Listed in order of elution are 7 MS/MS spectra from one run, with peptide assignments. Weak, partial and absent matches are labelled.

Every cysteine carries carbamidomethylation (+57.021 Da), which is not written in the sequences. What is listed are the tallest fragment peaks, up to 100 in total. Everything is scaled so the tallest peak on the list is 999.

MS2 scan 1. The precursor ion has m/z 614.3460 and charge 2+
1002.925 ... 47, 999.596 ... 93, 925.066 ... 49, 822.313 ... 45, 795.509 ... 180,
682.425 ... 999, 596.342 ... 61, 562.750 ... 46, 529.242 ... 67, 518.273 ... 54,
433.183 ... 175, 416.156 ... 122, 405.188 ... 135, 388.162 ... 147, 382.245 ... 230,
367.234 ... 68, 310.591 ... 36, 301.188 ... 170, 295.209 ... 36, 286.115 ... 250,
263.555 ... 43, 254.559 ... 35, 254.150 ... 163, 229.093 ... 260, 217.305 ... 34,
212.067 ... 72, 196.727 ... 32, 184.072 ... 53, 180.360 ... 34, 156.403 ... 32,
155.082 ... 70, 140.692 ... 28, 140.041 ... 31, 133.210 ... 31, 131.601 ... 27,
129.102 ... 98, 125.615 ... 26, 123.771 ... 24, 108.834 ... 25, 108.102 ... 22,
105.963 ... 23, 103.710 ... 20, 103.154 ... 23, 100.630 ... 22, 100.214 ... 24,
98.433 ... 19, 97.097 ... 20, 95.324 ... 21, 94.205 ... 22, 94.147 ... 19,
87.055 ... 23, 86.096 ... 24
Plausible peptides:
  NNGFIPGVKPGK | 90%
PTMs: none
Formula: C56H90N16O15
Error: +0.2 ppm
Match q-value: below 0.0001
From protein: Protein translocase subunit SecY (secY, A0A0H5B617)
Taxon: Prevotella intermedia
Precursor neutral mass: 1226.677 Da
Order taken from the database: P6-K9, P10-K12
Peak identities:
ion	m/z
imm L/I	86.096
a(1)	87.055
y(1)-H2O	129.102
int. PG	155.082
b(2)-NH3	212.067
b(2)	229.093
int. PGV	254.150
b(3)	286.115
y(3)	301.188
int. IPGV	367.234
int. PGVK	382.245
a(4)	405.188
b(4)-NH3	416.156
b(4)	433.183
b(5)-NH3	529.242
y(7)	682.425
y(8)	795.509
y(10)	999.596

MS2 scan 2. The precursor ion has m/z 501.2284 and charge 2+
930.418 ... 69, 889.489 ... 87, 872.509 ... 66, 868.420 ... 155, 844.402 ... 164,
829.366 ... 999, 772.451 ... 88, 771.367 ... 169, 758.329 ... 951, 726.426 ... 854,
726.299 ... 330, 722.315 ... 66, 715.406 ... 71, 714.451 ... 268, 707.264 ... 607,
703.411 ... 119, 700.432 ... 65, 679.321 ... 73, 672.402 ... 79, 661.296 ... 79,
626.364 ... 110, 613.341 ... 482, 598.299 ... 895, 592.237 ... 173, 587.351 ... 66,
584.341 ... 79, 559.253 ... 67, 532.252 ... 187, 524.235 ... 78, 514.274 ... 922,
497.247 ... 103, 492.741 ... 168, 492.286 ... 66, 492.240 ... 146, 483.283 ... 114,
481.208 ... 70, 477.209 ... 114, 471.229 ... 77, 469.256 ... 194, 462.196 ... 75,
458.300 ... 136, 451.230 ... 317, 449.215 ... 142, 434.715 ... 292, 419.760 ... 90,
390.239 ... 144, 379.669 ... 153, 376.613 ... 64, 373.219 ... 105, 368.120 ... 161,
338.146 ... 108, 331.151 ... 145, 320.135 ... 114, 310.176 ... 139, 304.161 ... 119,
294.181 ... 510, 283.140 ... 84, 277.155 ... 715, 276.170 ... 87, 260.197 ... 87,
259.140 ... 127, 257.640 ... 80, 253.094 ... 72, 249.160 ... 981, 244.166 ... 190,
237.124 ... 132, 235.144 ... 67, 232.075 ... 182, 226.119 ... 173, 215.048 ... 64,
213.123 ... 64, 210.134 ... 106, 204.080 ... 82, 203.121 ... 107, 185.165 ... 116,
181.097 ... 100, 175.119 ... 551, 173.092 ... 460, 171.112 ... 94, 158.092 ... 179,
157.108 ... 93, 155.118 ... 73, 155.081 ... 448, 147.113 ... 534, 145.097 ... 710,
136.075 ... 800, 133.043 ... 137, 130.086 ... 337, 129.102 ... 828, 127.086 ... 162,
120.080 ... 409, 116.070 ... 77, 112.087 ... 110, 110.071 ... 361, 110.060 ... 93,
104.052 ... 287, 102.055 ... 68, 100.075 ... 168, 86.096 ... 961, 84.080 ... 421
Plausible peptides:
  ATACFFER | 99%
PTMs: only the fixed ones
Formula: C44H64N12O13S
Error: -1.4 ppm
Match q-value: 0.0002
Precursor neutral mass: 1000.442 Da
Order taken from the database: none
Peak identities:
ion	m/z
imm E	102.055
imm R-NH3	112.087
imm F	120.080
imm C(cam)	133.043
a(2)	145.097
b(2)-H2O	155.081
y(1)-H2O	157.108
y(1)-NH3	158.092
b(2)	173.092
y(1)	175.119
b(3)-H2O	226.119
y(2)	304.161
y(5)^2	379.669
y(3)	451.230
y(4)	598.299
y(5)	758.329
y(6)	829.366
y(7)	930.418
Likely co-fragmented peptide: LYIVPNQR, 2+, precursor 501.79. Ions: b(2) 277.155, b(3) 390.239, y(4) 514.274, y(5) 613.341, y(6) 726.426, y(7) 889.489

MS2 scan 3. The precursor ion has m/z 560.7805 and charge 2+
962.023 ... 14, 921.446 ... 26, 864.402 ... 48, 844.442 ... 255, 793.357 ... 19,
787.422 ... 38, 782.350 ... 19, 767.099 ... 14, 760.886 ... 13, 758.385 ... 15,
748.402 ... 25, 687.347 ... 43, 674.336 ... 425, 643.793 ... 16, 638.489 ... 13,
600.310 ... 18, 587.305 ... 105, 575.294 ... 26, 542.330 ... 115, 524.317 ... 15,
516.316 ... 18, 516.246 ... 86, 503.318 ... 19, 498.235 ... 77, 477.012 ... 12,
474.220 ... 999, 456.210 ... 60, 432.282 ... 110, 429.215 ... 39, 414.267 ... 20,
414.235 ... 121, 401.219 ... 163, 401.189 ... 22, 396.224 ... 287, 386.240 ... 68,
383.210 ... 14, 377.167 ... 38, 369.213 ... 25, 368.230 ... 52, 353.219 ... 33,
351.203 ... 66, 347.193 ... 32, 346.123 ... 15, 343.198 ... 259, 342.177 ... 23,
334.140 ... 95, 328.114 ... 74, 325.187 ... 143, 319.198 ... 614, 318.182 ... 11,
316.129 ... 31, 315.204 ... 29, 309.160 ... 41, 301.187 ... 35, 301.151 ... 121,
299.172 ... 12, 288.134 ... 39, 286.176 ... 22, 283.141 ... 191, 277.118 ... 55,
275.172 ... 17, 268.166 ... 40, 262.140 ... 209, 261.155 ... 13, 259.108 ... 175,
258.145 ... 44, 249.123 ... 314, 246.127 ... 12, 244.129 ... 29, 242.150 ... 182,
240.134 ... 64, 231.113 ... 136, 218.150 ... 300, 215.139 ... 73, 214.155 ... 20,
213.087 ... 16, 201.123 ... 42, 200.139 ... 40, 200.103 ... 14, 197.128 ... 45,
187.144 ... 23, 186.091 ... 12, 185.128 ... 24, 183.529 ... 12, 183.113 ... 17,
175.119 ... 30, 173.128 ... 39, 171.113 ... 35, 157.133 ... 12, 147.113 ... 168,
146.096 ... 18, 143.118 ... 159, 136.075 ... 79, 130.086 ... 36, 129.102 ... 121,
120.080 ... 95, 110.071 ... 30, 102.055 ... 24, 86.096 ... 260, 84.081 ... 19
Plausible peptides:
  EFGISIPDDK | 99%
PTMs: none
Formula: C50H77N11O18
Error: +1.5 ppm
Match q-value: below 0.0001
From protein: Acyl carrier protein (acpP, A0A0H5AYS5)
Taxon: Prevotella intermedia
Precursor neutral mass: 1119.546 Da
Order taken from the database: E1-F2
Peak identities:
ion	m/z
imm K-NH3	84.081
imm L/I	86.096
a(1)	102.055
imm F	120.080
y(1)-H2O	129.102
y(1)-NH3	130.086
int. GI-CO	143.118
y(1)	147.113
int. GI	171.113
int. IS-CO	173.128
int. IS-H2O	183.113
int. IS	201.123
int. PD	213.087
int. GIS-H2O	240.134
y(2)-H2O	244.129
a(2)	249.123
int. GIS	258.145
b(2)-H2O	259.108
y(2)	262.140
b(2)	277.118
b(3)-H2O	316.129
int. FGI	318.182
int. PDD	328.114
b(3)	334.140
y(3)	377.167
b(4)-H2O	429.215
y(4)-H2O	456.210
y(4)	474.220
b(5)-H2O	516.246
y(5)	587.305
y(6)	674.336
y(7)	787.422
y(8)	844.442

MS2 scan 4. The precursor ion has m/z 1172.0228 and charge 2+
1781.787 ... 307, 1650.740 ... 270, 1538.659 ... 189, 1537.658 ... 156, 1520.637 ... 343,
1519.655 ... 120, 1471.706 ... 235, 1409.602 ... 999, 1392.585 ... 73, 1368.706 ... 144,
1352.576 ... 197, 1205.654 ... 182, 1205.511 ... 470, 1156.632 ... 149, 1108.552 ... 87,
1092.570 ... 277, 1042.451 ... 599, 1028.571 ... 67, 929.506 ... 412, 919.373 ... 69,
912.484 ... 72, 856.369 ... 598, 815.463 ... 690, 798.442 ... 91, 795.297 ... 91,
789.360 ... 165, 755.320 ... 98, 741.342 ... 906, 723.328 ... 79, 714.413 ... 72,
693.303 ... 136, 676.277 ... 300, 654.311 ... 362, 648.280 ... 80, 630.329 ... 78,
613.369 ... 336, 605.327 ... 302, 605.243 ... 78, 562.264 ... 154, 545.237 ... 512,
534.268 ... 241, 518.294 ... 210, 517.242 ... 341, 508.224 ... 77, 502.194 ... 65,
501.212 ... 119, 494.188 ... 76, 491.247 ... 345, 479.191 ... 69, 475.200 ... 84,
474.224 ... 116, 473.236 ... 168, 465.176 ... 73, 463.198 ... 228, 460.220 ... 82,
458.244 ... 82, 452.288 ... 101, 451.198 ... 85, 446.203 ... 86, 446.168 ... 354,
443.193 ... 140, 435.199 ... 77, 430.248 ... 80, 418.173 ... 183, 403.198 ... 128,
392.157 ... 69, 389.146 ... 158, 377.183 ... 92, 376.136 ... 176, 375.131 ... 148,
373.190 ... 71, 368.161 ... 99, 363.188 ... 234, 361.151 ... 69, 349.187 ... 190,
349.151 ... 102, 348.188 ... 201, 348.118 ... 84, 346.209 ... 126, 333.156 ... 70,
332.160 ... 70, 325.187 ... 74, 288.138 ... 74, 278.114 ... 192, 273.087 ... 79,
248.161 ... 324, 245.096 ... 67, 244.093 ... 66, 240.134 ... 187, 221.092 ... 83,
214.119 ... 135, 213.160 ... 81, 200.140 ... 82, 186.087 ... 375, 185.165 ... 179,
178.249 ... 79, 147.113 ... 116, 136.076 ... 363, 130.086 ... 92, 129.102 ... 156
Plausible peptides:
  ANYGGVMLQGFYWDSYQDTK | 99%
PTMs: none
Formula: C107H147N25O33S
Error: -0.1 ppm
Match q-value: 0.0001
Precursor neutral mass: 2342.031 Da
Order taken from the database: A1-N2
Peak identities:
ion	m/z
y(1)-H2O	129.102
y(1)-NH3	130.086
imm Y	136.076
y(1)	147.113
b(2)	186.087
int. GGV	214.119
int. YG	221.092
int. QD	244.093
y(2)	248.161
int. NY	278.114
int. GVM	288.138
int. QGF	333.156
b(3)	349.151
y(3)	363.188
int. GFY	368.161
int. MLQ	373.190
int. YGGV	377.183
b(4)-NH3	389.146
int. NYGG	392.157
a(5)	435.199
b(5)-NH3	446.168
b(5)	463.198
int. YWD	465.176
y(4)-H2O	473.236
y(4)-NH3	474.224
y(4)	491.247
int. DSYQ	494.188
a(6)	534.268
b(6)-NH3	545.237
b(6)	562.264
y(5)	654.311
b(7)-NH3	676.277
b(7)	693.303
y(6)-H2O	723.328
y(6)	741.342
b(8)-NH3	789.360
y(7)	856.369
y(8)	1042.451
y(9)	1205.511
y(10)	1352.576
y(11)-NH3	1392.585
y(11)	1409.602
y(12)-H2O	1519.655
y(12)-NH3	1520.637
y(12)	1537.658
y(12) 13C	1538.659
y(13)	1650.740
y(14)	1781.787
Likely co-fragmented peptide: IVEGEDGCLYIYNPLSGLNSK, 2+, precursor 1171.07. Ions: b(2) 213.160, y(3) 348.188, y(5) 518.294, y(6) 605.327, y(8) 815.463, y(9) 929.506, y(10) 1092.570, y(11) 1205.654

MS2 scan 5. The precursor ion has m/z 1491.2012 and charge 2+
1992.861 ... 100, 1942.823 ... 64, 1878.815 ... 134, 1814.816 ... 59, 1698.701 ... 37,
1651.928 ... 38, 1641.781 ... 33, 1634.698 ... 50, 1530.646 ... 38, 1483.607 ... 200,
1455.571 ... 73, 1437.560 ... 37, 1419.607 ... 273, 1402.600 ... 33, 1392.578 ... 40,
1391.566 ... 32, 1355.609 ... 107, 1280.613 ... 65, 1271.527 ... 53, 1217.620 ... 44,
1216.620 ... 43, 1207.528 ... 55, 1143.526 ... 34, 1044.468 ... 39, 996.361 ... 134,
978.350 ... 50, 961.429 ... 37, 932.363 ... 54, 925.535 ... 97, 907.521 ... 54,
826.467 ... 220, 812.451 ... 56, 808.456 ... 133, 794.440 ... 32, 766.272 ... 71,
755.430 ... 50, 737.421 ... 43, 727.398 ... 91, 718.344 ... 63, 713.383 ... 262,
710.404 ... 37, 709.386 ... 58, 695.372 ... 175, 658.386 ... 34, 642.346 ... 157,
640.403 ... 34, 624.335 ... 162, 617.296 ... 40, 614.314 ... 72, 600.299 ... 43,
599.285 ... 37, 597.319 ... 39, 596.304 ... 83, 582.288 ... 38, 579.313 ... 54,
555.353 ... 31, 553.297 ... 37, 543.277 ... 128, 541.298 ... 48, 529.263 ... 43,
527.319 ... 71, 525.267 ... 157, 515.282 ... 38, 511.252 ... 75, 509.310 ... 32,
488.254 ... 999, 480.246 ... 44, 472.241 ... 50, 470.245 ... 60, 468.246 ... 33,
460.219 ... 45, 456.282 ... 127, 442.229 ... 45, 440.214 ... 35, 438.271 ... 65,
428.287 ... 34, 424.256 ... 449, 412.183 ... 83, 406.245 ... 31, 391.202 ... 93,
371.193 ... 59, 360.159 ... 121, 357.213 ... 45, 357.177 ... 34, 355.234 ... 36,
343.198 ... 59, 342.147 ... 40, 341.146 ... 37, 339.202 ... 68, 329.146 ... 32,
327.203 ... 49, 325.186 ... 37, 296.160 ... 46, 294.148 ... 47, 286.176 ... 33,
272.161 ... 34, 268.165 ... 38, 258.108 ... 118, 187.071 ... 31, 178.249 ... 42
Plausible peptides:
  GEALTAVALVNPFSQPDYM[Oxidation]NETEPPM[Oxidation]K | 99%
PTMs: oxidation on M19 and oxidation on M26
Formula: C130H201N31O45S2
Error: +1.5 ppm
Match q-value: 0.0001
Precursor neutral mass: 2980.388 Da
Order taken from the database: G1-E2, P12-F13, S14-Q15, P16-D17, Y18-M19, N20-E21, M26-K27
Peak identities:
ion	m/z
b(2)	187.071
b(3)	258.108
int. ALT-H2O	268.165
int. TAV	272.161
int. ALT	286.176
y(2)	294.148
y(3)-CH4SO	327.203
int. QPD	341.146
int. PPM[Oxidation]	342.147
a(4)	343.198
int. AVAL	355.234
int. ALTA	357.213
b(4)	371.193
y(3)	391.202
y(4)-CH4SO	424.256
int. PFSQ	460.219
y(4)-H2O	470.245
b(5)	472.241
y(4)	488.254
a(6)	515.282
b(6)-H2O	525.267
b(6)	543.277
y(5)-CH4SO	553.297
y(5)-H2O	599.285
y(5)	617.296
b(7)-H2O	624.335
b(7)	642.346
b(8)-H2O	695.372
b(8)	713.383
y(6)	718.344
int. PDYM[Oxidation]NE	766.272
b(9)-H2O	808.456
b(9)	826.467
b(10)-H2O	907.521
b(10)	925.535
y(8)	961.429
y(9)-CH4SO	1044.468
y(10)-CH4SO	1207.528
y(10)	1271.527
y(12)-CH4SO	1419.607
y(12)	1483.607
y(14)-CH4SO	1634.698
y(14)	1698.701
y(16)-CH4SO	1878.815
y(16)	1942.823
y(17)-CH4SO	1992.861

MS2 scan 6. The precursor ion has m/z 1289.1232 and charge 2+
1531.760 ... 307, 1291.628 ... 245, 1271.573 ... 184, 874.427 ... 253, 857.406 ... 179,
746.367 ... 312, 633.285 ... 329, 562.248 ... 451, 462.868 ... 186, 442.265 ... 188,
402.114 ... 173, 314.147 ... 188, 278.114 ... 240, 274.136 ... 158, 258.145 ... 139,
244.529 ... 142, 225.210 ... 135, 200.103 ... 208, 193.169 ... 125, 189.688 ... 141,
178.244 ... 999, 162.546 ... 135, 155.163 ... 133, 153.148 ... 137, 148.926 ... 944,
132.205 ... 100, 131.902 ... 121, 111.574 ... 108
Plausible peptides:
  AQNYAEAANLLQSTLDQLAGNDEK | 90%
PTMs: none
Formula: C108H173N31O42
Error: -1.4 ppm
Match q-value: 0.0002
Precursor neutral mass: 2576.232 Da
Order taken from the database: A1-Q2, Y4-L10, L11-D16, G20-K24
Peak identities:
ion	m/z
b(2)	200.103
y(2)-H2O	258.145
b(3)	314.147
int. LLQS	442.265
y(5)	562.248
y(6)	633.285
y(7)	746.367
y(8)-NH3	857.406
y(8)	874.427
y(14)	1531.760

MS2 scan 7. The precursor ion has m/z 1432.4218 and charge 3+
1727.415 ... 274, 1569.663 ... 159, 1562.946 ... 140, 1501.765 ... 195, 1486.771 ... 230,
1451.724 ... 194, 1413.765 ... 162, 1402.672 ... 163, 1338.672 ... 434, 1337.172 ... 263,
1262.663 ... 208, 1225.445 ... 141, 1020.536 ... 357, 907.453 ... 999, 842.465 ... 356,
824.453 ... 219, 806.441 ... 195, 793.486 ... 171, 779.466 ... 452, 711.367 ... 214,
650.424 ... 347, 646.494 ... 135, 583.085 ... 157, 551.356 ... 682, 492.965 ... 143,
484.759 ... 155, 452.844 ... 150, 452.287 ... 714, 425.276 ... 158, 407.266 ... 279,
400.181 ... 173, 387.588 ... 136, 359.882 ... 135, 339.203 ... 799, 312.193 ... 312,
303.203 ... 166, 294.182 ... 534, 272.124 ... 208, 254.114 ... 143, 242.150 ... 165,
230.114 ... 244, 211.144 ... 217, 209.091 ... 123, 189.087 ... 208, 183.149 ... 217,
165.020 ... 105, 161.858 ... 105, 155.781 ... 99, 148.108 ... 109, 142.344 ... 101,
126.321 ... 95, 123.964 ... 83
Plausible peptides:
  STTQPLTLPLQLVVEPAAGTTMSELMVSHIELPNYTEVGK | 60%
  something unlisted | 40%
Precursor neutral mass: 4294.244 Da
Peak identities:
ion	m/z
b(2)	189.087
int. AGT	230.114
b(3)-H2O	272.124
int. PLT-H2O	294.182
y(3)	303.203
int. PLT	312.193
int. QPL	339.203
b(4)-H2O	400.181
int. PLTL	425.276
int. LPLQ	452.287
int. PLQLV	551.356
int. PLQLVV	650.424
b(7)-H2O	711.367
b(8)-H2O	824.453
b(8)	842.465
y(8)	907.453
y(9)	1020.536
y(11)	1262.663
y(26)^2	1402.672
y(13)	1486.771
y(28)^2	1501.765

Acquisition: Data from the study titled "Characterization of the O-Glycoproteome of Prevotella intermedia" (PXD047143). The sample originates from Prevotella intermedia ATCC 25611 = DSM 20706. Sample conditions: strain: ATCC 25611. Protein digestion was performed with trypsin. Measurements were performed with Orbitrap Fusion Lumos as the instrument.